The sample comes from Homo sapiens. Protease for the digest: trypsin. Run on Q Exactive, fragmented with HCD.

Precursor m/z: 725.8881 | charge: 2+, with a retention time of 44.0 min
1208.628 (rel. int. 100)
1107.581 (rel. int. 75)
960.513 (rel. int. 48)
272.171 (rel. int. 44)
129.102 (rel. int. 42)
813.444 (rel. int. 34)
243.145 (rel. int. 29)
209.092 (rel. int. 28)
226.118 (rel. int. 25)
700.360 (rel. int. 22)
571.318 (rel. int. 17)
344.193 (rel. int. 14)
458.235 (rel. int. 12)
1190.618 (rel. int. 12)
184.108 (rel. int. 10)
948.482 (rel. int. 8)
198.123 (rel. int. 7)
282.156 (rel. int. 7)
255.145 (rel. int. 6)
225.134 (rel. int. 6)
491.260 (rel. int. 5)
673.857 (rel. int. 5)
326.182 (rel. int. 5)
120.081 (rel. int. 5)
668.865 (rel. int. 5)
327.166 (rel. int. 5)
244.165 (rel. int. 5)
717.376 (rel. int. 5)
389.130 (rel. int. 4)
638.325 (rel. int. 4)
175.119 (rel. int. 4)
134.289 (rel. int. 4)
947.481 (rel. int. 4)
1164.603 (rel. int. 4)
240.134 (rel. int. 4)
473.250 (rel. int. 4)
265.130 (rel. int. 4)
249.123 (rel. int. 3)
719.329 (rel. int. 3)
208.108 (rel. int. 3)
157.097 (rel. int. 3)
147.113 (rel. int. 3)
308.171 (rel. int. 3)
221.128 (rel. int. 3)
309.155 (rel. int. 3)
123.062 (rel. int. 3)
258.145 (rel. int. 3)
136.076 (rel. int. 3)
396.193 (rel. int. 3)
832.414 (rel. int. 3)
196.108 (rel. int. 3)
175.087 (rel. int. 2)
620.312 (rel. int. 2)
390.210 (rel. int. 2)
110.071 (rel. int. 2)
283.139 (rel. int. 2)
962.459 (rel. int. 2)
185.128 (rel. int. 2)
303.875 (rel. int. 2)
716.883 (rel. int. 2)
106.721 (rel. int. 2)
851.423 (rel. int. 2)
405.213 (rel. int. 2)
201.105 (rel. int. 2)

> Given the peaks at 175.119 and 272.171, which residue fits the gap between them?
The difference is 97.052, which corresponds to proline (P), residue mass 97.053.

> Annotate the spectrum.
175.119	y1 +R
272.171	y2 +P
458.235	y4 +GE
571.318	y5 +I
700.360	y6 +E
813.444	y7 +L
960.513	y8 +F
1107.581	y9 +F
1208.628	y10 +T
668.865	y11^2 +K
243.145	b2 +NK
344.193	b3 +T
491.260	b4 +F
638.325	b5 +F
255.145	y2-NH3
1190.618	y10-H2O
225.134	b2-H2O
226.118	b2-NH3
326.182	b3-H2O
327.166	b3-NH3
473.250	b4-H2O
620.312	b5-H2O
716.883	parent-H2O^2
717.376	parent-NH3^2
221.128	internal-TF-CO
249.123	internal-TF
396.193	internal-TFF
120.081	imm(F)

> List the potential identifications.
1. NKTFFLEIGEPR, 0.99